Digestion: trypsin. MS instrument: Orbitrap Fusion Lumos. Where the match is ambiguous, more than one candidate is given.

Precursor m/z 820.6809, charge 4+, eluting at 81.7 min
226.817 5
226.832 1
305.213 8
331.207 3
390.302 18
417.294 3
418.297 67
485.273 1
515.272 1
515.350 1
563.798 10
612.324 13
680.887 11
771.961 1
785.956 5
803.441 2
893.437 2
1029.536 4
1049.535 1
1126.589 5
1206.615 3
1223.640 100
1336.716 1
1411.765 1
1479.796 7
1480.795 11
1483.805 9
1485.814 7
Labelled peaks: b7++ = 680.89, b9++ +PL = 785.96, cleaved tag = 305.21
Best candidate: [TMTpro]-ASNSTYK[TMTpro]PLPQAGAFGEEVIVNSEY, probability 60%
Neutral mass: 3278.694 Da
Likely also present: [TMTpro]-IPPPEMLVEGVR, 2+, precursor 820.97. Ions: y3 = 331.21, b2 = 515.35, y7 = 803.44, y9 = 1029.54, y10 = 1126.59, y11 = 1223.64